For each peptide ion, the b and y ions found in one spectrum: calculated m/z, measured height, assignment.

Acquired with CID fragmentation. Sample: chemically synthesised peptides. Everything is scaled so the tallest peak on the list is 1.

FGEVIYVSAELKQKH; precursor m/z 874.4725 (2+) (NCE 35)
284.172   0.030 y2
334.140   0.170 b3
412.230   0.090 y3
433.208   0.270 b4
470.764   0.020 y8^2
520.298   0.020 y9^2
540.325   0.180 y4
546.292   0.160 b5
601.830   0.050 y10^2
653.409   0.250 y5
658.372   0.220 y11^2
707.906   0.240 y12^2
709.356   0.220 b6
732.890   0.040 b13^2
772.428   0.080 y13^2
782.452   0.260 y6
796.938   0.090 b14^2
800.938   0.050 y14^2
808.424   0.190 b7
853.489   0.290 y7
895.456   0.040 b8
940.521   1.000 y8
966.493   0.050 b9
1039.589   0.530 y9
1095.536   0.210 b10
1202.653   0.910 y10
1208.620   0.170 b11
1315.737   0.290 y11
1336.715   0.100 b12
1414.805   0.020 y12
1464.773   0.300 b13
1592.868   0.900 b14

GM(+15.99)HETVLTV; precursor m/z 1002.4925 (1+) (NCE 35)
471.166   0.090 b4
572.213   0.100 b5
671.282   0.690 b6
784.366   1.000 b7
798.436   0.150 y7
885.413   0.830 b8

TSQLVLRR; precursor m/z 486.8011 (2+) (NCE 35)
175.119   1.000 y1
189.087   0.063 b2
272.190   0.152 y4^2
317.146   0.139 b3
328.732   0.291 y5^2
331.220   0.367 y2
392.761   0.367 y6^2
399.745   0.076 b7^2
430.230   0.367 b4
436.277   0.380 y7^2
444.304   0.380 y3
529.298   0.114 b5
543.373   0.203 y4
642.382   0.203 b6
656.457   0.177 y5
784.515   0.038 y6
798.483   0.886 b7
871.547   0.013 y7

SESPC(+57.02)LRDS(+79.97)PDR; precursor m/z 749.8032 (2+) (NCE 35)
290.146   0.040 y2
304.114   0.020 b3
387.199   0.790 y3
415.695   0.010 b7^2
469.708   0.020 y7^2
549.724   0.300 y8^2
554.197   0.280 y4
556.708   0.020 b9^2
561.197   0.030 b5
598.250   0.400 y9^2
605.234   0.010 b10^2
641.766   1.000 y10^2
662.747   0.040 b11^2
669.224   0.890 y5
674.281   0.130 b6
706.287   0.040 y11^2
825.325   0.050 y6
830.383   0.110 b7
938.409   0.040 y7
945.409   0.550 b8
1098.440   0.010 y8
1112.408   0.080 b9
1195.493   0.030 y9
1282.525   0.010 y10
1324.488   0.170 b11